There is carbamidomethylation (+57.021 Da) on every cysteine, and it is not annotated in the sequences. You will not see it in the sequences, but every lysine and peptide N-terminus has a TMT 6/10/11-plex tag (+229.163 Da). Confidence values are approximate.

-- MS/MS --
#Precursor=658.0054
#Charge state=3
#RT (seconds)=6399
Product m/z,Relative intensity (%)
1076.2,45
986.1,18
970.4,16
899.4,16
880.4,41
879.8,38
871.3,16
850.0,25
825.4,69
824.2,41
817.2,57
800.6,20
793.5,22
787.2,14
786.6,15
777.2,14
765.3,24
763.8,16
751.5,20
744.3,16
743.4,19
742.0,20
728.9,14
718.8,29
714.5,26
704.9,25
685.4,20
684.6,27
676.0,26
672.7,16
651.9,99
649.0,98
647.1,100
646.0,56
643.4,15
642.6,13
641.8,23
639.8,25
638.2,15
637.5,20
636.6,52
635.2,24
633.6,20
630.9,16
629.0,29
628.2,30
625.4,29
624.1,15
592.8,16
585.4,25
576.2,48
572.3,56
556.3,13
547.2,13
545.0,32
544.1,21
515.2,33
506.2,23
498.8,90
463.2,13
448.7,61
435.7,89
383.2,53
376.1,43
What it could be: {"LSDEEGTN[Deamidated]MHLQLVR": 0.95}
Precursor mass error: +0.5 ppm | Share of listed intensity explained: 26% | Source protein: N-terminal EF-hand calcium-binding protein 2 (Necab2, Q91ZP9) | Species: Mus musculus | Measured neutral mass: 1970.994 Da | Residues the ladder does not order: L1-D3, G6-T7
Interpreted peaks: 383.2 -> y6++, 448.7 -> y7++, 506.2 -> y8++, 515.2 -> y4, 545.0 -> b3, 585.4 -> y10++, 628.2 -> y5, 651.9 -> precursor-H2O+++, 672.7 -> b10++, 714.5 -> y12++, 765.3 -> y6, 793.5 -> b12++, 850.0 -> b13++, 899.4 -> b14++, 1076.2 -> b8

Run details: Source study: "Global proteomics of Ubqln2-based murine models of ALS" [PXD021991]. Species in the dataset: Homo sapiens and Mus musculus. Experimental condition: material: hippocampus; tmt channels: Ubqln2 knockout and wild type littermates mixed; method: TMT10-plex SPS-MS3, Orbitrap Fusion; fraction: 10. The digesting enzyme was trypsin. Fragmentation was carried out by CID. Fragment masses are of low resolution, good to about 0.5 m/z.